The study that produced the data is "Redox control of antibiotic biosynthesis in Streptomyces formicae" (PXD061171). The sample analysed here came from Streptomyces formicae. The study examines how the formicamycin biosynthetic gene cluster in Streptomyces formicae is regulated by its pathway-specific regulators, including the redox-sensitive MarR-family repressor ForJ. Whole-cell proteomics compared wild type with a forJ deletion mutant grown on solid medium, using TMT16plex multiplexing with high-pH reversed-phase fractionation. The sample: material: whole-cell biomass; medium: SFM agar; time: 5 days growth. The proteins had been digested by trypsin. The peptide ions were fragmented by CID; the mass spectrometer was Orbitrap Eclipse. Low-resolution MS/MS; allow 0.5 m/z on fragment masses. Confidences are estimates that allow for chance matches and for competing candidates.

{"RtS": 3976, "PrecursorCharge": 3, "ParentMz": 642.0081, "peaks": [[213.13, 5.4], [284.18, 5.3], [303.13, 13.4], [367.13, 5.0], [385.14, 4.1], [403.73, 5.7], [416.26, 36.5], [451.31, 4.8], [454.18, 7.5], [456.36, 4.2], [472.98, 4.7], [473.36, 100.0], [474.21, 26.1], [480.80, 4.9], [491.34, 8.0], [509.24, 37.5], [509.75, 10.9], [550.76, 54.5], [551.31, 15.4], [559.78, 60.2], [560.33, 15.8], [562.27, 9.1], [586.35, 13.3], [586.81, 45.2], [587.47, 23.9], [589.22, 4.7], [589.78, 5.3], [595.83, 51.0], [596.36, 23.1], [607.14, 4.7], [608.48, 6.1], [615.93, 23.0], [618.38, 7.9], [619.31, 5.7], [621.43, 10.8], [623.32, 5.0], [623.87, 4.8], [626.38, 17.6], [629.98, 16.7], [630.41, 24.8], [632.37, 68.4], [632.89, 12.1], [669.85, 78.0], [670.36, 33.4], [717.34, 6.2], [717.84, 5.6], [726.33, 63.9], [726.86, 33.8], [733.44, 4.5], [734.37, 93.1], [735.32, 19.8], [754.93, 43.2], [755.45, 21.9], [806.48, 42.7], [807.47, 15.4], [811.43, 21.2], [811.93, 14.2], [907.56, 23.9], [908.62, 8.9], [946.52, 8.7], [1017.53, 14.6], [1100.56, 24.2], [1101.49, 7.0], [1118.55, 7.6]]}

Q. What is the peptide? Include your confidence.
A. [TMTpro]-SVAGDPDATYGLGLQR
Probability correct: 99%
Next best: none found

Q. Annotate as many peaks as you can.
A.
mz,ion
473.36,y4
734.37,b5
669.85,b11²⁺
632.37,b10-H2O²⁺
726.33,b12²⁺
559.78,b9²⁺
550.76,b9-H2O²⁺
595.83,y11²⁺
754.93,b13²⁺
806.48,y7
509.24,b8²⁺
416.26,y3
474.21,y4 iso1
1100.56,b9-H2O
907.56,y8
811.43,b14²⁺
735.32,b5 iso1
626.38,y6-NH3
807.47,y7 iso1
1017.53,b8
303.13,y2
586.35,y5
562.27,b3
908.62,y8 iso1
946.52,b7
491.34,b2
1118.55,b9
454.18,y8²⁺
1101.49,b9-H2O iso1
403.73,y7²⁺
480.80,y9-H2O²⁺
456.36,y4-NH3

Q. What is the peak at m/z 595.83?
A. m/z 595.83 is due to y11²⁺, that is, the last 11 residues (PDATYGLGLQR), charge 2+.